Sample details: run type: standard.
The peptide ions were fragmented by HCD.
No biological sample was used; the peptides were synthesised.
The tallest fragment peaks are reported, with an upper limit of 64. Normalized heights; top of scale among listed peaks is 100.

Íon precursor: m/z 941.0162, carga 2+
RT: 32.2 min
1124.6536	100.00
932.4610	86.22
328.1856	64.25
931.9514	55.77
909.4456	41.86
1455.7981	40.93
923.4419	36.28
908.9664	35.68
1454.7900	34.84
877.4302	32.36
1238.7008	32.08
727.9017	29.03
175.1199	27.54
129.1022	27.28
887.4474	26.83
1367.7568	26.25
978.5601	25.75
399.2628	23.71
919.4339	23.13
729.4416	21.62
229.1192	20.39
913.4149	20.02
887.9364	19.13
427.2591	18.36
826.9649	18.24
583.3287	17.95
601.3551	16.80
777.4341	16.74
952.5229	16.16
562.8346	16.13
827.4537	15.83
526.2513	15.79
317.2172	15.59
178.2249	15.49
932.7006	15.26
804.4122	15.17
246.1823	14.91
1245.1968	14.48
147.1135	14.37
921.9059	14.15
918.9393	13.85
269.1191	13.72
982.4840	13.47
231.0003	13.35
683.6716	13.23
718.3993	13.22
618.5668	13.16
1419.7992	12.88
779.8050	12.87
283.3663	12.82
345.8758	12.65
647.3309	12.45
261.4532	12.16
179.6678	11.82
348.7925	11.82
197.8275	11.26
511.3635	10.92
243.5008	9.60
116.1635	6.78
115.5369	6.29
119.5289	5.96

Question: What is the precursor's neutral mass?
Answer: With 1.00728 as the proton mass, (m/z − 1.00728) × 2 = 1880.018 Da.

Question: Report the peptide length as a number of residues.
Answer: 17 residues in total.

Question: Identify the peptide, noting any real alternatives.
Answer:
  IDVVSENPGQIKFHAVK (confidence 99%)

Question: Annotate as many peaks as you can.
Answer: 1124.6536: y10; 328.1856: b3; 1455.7981: y13 isotope; 1454.7900: y13; 1238.7008: y11; 727.9017: y13++; 129.1022: y1-H2O; 1367.7568: y12; 399.2628: a4; 729.4416: y6; 229.1192: b2; 427.2591: b4; 826.9649: y15++; 601.3551: y5; 777.4341: y14++; 562.8346: y10++; 317.2172: y3; 246.1823: y2; 147.1135: y1

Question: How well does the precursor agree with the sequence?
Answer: The m/z should be 941.0151 in theory, so the error is +1.2 ppm.

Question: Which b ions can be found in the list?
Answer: b2, b3 and b4.

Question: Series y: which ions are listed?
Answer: y1, y2, y3, y5, y6, y10, y11, y12, y13, y14 and y15.

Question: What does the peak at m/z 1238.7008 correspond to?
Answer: That's y11 at m/z 1238.7008, in other words the last 11 residues (NPGQIKFHAVK), charge 1+.